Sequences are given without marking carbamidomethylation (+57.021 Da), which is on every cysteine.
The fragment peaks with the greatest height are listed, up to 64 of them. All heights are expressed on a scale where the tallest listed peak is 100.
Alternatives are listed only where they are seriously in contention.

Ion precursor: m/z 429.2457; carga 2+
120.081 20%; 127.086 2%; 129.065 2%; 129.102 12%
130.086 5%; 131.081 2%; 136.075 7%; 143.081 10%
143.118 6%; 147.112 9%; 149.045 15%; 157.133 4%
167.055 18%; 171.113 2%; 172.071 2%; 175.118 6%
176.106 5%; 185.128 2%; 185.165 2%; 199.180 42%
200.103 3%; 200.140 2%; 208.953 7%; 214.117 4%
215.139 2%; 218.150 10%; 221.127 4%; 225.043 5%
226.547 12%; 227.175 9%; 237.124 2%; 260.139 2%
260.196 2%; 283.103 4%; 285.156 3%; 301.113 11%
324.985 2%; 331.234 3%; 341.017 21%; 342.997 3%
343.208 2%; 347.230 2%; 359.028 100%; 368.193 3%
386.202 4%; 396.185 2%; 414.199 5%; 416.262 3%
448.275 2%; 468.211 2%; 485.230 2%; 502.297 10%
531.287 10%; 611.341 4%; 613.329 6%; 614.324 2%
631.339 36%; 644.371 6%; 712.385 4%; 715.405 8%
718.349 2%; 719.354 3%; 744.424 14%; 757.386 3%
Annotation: 175.118 y1 +R | 416.262 y3 +QL | 531.287 y4 +D | 644.371 y5 +I | 715.405 y6 +A | 143.081 b2 +AA | 214.117 b3 +A
Peptide call: AAAIDQLR [highly likely, 90%]
Modified residues: none; Chemical formula: C36H64N12O12; Mass error: +0.2 ppm; Cleavages seen: 5 of 7; Taxon: Fervidobacterium changbaicum; Neutral mass: 856.477 Da; Residues whose order the peaks leave open: Q6-L7

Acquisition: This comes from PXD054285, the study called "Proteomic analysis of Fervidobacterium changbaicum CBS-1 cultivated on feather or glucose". The sample comes from Fervidobacterium changbaicum. Recorded for this sample: strain: CBS-1; genome: CP026721. Digestion enzyme: trypsin. The instrument used was Orbitrap Exploris 480.